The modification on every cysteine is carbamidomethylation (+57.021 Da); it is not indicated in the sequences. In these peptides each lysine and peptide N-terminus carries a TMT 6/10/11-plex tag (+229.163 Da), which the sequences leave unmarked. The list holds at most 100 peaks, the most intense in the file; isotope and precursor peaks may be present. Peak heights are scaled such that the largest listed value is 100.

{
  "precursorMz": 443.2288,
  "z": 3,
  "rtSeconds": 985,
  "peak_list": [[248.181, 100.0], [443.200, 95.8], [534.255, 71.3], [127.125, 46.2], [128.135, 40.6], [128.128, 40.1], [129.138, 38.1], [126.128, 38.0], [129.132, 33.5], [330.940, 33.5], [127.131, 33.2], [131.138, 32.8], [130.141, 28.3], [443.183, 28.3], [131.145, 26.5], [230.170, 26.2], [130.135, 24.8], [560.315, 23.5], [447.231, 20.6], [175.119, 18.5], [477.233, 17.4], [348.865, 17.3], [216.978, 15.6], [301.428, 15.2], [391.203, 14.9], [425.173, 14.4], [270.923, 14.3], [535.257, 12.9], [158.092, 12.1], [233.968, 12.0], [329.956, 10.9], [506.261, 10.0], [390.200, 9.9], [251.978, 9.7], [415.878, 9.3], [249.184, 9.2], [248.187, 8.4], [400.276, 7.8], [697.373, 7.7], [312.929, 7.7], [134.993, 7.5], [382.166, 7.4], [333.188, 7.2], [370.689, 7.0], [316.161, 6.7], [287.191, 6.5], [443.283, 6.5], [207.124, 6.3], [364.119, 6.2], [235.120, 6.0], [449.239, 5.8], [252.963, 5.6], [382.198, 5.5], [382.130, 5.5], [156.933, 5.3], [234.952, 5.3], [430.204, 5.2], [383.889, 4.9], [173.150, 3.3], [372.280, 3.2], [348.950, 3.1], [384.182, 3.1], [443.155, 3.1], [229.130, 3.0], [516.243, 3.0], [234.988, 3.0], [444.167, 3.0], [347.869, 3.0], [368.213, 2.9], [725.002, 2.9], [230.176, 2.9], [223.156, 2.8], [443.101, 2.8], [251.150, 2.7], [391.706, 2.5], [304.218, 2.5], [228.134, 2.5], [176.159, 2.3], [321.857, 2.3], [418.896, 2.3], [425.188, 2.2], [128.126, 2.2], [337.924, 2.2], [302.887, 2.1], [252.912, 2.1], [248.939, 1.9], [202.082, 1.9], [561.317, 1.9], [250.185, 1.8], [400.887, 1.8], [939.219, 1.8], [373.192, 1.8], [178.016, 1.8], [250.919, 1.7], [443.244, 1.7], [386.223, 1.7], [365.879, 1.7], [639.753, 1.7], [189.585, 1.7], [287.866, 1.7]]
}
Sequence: CSGPHINSAR (99%)
Mods: only the fixed ones; Molecular formula: C51[13C]4H91N18[15N]O17S; Theoretical neutral mass: 1326.6666 Da; Mass error: -1.5 ppm; Backbone bonds with an ion: 8 of 9; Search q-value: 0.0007; From protein: Myotubularin-related protein 5 (Sbf1, Q6ZPE2); Location: 552-561
Fragment annotation:
mz,ion
126.128,tag reporter
127.125,tag reporter
127.131,tag reporter
128.126,tag reporter
128.128,tag reporter
128.135,tag reporter
129.132,tag reporter
129.138,tag reporter
130.135,tag reporter
130.141,tag reporter
131.138,tag reporter
131.145,tag reporter
158.092,y1-NH3
175.119,y1
229.130,y2-NH3
230.170,tag ion
316.161,y3-NH3
333.188,y3
390.200,b1
430.204,y4-NH3
447.231,y4
449.239,a2
477.233,b2
506.261,a3
516.243,b3-H2O
534.255,b3
535.257,b3 M+1
560.315,y5
561.317,y5 M+1
697.373,y6

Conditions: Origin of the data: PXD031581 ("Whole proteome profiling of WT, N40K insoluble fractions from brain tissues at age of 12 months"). Organism: Mus musculus. Proteins were proteolysed with trypsin. The measurements used Q Exactive HF as the mass spectrometer and HCD for fragmentation.